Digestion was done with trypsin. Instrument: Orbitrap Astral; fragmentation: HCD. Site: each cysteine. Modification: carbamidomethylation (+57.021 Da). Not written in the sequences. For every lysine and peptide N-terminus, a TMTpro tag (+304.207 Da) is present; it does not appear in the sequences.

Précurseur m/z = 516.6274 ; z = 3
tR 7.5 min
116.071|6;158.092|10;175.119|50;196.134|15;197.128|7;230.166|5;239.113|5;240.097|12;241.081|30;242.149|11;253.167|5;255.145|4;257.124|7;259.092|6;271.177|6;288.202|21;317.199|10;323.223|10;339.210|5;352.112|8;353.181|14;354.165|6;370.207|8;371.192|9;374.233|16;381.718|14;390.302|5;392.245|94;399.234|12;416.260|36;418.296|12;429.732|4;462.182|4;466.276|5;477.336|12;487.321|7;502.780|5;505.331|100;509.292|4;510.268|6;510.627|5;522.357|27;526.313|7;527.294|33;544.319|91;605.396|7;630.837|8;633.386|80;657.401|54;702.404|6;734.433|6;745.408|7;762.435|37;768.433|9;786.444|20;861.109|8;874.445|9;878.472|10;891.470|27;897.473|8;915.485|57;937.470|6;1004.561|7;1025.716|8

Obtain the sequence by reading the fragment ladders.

Taking the precursor at m/z 516.6274 with its charge of 3+, we get a neutral mass of 1546.860 Da.

In the y series, reading runs from the C-terminus and begins at water plus a proton (19.018):
y1 175.119: +156.101 = R
y2 288.202: +113.083 = L/I
y3 416.260: +128.058 = Q
y4 544.319: +128.059 = Q
y5 657.401: +113.082 = L/I
y6 786.444: +129.043 = E
y7 915.485: +129.041 = E
Last y ion to MH+: 632.38 = a gap (residues unknown)

In the b series, reading runs from the N-terminus and begins at a proton (1.007):
b1 392.245: +391.238 = S with the terminal +304.21
b2 505.331: +113.086 = L/I
b3 633.386: +128.055 = Q
b4 762.435: +129.049 = E
b5 891.470: +129.035 = E
b6 1004.561: +113.091 = L/I

The peptide comes out as SIQEELQQLR, calculated mass 1546.864 Da. Note that the steps do not separate L from I.

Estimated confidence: 0.99
Interpreted peaks:
158.092: y1-NH3+
175.119: y1+
241.081: internal EE-H2O
242.149: internal IQ
257.124: internal QQ
259.092: internal EE
271.177: y2-NH3+
288.202: y2+
353.181: internal IQE-H2O
370.207: internal LQQ
371.192: internal IQE
392.245: b1+
399.234: y3-NH3+
416.260: y3+
477.336: a2+
487.321: b2-H2O+
505.331: b2+
510.627: parent-H2O+++
527.294: y4-NH3+
544.319: y4+
605.396: a3+
633.386: b3+
657.401: y5+
734.433: a4+
745.408: b4-NH3+
762.435: b4+
768.433: y6-H2O+
786.444: y6+
874.445: b5-NH3+
891.470: b5+
897.473: y7-H2O+
915.485: y7+
1004.561: b6+